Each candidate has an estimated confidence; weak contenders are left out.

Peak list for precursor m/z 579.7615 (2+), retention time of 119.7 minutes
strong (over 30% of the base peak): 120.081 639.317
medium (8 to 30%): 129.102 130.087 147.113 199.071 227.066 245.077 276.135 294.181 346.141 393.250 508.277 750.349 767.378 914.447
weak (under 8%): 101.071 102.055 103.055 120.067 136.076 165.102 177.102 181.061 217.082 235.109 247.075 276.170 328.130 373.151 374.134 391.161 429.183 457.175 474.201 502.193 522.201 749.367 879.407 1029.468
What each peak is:
147.11	y1 +K
294.18	y2 +F
393.25	y3 +V
508.28	y4 +D
639.32	y5 +M
767.38	y6 +Q
914.45	y7 +F
1029.47	y8 +D
245.08	b2 +ED
129.10	y1-H2O
130.09	y1-NH3
276.17	y2-H2O
749.37	y6-H2O
750.35	y6-NH3
227.07	b2-H2O
374.13	b3-H2O
502.19	b4-H2O
102.06	a1
217.08	a2
247.08	MD internal
276.14	FQ internal
346.14	MDV internal
391.16	DFQ internal
474.20	QMDV internal
522.20	DFQM internal
101.07	imm Q
120.08	imm F
Peptide candidates:
1. EDFQMDVFK (confident, 99%)
Precursor error: +1.8 ppm
Matched intensity: 86%
Protein: Unconventional myosin-Vc (MYO5C, Q9NQX4)
Organism: Homo sapiens
Precursor neutral mass: 1157.508 Da

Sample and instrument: Sample source (organism): Homo sapiens. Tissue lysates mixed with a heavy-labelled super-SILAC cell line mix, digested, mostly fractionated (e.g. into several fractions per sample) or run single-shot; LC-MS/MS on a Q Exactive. The sample: strain: MCF7; material: cell line. Proteolysis was carried out with trypsin. Fragmented by HCD.